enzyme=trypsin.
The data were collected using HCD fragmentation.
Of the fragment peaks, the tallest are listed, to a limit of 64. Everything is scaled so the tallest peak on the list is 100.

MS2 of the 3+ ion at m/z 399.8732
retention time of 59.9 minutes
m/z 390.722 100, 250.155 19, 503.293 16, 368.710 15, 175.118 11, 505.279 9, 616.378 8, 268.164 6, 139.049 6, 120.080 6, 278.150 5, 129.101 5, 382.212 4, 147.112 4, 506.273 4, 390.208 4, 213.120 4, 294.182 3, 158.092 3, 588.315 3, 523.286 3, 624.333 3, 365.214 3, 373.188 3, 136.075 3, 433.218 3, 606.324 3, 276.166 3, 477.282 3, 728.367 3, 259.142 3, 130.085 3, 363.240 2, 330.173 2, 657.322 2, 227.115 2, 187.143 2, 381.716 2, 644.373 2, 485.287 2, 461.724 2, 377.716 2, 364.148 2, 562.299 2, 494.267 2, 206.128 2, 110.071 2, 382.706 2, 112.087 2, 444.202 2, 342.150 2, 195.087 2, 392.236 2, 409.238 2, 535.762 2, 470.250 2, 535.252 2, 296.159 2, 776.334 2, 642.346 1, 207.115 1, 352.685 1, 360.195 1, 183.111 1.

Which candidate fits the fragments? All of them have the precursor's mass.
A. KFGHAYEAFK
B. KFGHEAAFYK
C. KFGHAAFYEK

Select A (KFGHAYEAFK).

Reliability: 0.99
Peak labels: 110.071 [immonium H], 120.080 [immonium F], 129.101 [y(1)-H2O], 130.085 [y(1)-NH3], 136.075 [immonium Y], 147.112 [y(1)], 158.092 [b(3)-H2O(2+)], 183.111 [y(3)(2+)], 227.115 [b(4)-NH3(2+)], 259.142 [b(2)-NH3], 276.166 [b(2)], 294.182 [y(2)], 352.685 [b(6)(2+)], 365.214 [y(3)], 433.218 [y(7)(2+)], 444.202 [b(8)-NH3(2+)], 461.724 [y(8)(2+)], 470.250 [b(4)], 494.267 [y(4)], 523.286 [b(5)-H2O], 535.252 [y(9)(2+)], 657.322 [y(5)], 728.367 [y(6)]